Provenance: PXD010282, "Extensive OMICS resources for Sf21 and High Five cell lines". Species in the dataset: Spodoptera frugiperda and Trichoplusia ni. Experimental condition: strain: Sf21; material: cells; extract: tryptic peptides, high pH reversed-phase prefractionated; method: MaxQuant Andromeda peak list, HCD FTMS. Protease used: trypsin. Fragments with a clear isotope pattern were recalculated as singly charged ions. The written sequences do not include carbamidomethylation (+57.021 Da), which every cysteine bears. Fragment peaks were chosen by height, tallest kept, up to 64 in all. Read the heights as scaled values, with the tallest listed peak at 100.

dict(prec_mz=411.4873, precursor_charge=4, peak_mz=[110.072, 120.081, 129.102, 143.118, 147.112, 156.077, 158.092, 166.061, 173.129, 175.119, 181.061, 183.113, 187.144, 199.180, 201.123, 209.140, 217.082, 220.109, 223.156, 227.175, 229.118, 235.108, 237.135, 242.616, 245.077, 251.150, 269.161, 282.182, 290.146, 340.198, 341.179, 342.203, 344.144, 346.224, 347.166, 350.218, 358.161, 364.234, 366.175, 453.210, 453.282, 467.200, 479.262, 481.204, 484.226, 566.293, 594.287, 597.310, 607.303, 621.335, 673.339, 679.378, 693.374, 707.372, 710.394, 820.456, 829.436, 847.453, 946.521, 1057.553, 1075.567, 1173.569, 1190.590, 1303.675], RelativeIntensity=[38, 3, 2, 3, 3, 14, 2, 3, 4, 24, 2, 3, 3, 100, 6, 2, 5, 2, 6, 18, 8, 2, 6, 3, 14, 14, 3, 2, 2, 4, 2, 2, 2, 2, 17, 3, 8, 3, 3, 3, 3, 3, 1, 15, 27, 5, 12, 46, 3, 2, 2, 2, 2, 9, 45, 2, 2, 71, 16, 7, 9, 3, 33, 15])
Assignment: LIIIDEVHLLHGDR [0.55]; LLIIDEVHLLHGDR [0.45]
Precursor neutral mass: 1641.920 Da
Explained peaks for the leading candidate: 175.12: y1, 290.15: y2, 347.17: y3, 484.23: y4, 242.62: y4++, 597.31: y5, 710.39: y6, 847.45: y7, 946.52: y8, 1075.57: y9, 1190.59: y10, 1303.68: y11, 227.18: b2, 158.09: y1-NH3, 467.20: y4-NH3, 693.37: y6-NH3, 829.44: y7-H2O, 1057.55: y9-H2O, 1173.57: y10-NH3, 199.18: a2, 201.12: int. ID-CO, 209.14: int. VH-CO, 217.08: int. DE-CO, 223.16: int. HL-CO, 229.12: int. ID, 237.14: int. VH, 245.08: int. DE, 251.15: int. HL, 342.20: int. IID, 344.14: int. DEV, 350.22: int. VHL, 358.16: int. IDE, 364.23: int. HLL, 366.18: int. EVH, 479.26: int. EVHL, 481.20: int. DEVH, 110.07: Imm-H